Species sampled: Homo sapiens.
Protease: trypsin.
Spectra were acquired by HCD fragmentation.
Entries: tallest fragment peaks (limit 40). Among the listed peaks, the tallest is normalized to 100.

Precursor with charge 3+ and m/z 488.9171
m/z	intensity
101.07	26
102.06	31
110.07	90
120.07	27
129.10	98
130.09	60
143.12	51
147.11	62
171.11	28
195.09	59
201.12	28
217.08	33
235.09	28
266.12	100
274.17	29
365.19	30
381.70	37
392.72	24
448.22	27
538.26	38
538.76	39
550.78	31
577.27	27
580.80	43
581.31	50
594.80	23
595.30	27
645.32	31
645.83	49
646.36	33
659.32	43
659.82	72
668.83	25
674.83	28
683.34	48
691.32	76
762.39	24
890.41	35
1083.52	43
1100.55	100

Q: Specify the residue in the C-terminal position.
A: That is leucine or isoleucine (L/I).

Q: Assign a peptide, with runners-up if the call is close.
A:
#1 VAGHPLAQNERC[Carbamidomethyl]L (almost certain)

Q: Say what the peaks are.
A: AGH internal 266.12, y9 1100.55, immonium H 110.07, y5 691.32, a2 143.12, y12^2 683.34, y9-17 1083.52, y7 890.41, y9^2 550.78, immonium E 102.06, b4 365.19, b2 171.11, y12-17^2 674.83, y4 577.27, immonium Q 101.07